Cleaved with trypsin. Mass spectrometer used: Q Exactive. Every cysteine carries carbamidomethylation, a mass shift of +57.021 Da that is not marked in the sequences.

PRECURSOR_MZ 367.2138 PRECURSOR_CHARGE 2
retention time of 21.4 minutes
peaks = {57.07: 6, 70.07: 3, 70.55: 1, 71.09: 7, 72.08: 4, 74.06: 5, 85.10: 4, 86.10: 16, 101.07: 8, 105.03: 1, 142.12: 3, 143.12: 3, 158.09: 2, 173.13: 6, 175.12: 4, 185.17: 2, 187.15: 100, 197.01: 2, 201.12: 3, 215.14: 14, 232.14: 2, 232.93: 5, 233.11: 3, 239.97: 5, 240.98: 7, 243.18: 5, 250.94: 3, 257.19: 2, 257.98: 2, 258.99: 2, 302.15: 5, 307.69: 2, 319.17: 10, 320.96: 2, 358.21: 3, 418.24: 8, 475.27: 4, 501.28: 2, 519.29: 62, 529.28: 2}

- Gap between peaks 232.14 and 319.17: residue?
  The gap equals 87.03 and corresponds to serine (S), which has a residue mass of 87.03.

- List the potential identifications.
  {"TITVSGR": "99%"}

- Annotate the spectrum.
  - y1, 175.12
- y2, 232.14
- y3, 319.17
- y4, 418.24
- y5, 519.29
- b2, 215.14
- y1-NH3, 158.09
- y3-NH3, 302.15
- y5-H2O, 501.28
- y6-H2O++, 307.69
- a1, 74.06
- a2, 187.15
- precursor-H2O++, 358.21
- TV-CO internal, 173.13
- TV internal, 201.12
- immonium V, 72.08
- immonium L/I, 86.10

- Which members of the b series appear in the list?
  b2.

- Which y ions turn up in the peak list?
  y1, y2, y3, y4 and y5.

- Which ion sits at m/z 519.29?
  Ion: y5. m/z: 519.29. Corresponds to the last 5 residues (TVSGR), charge 1+.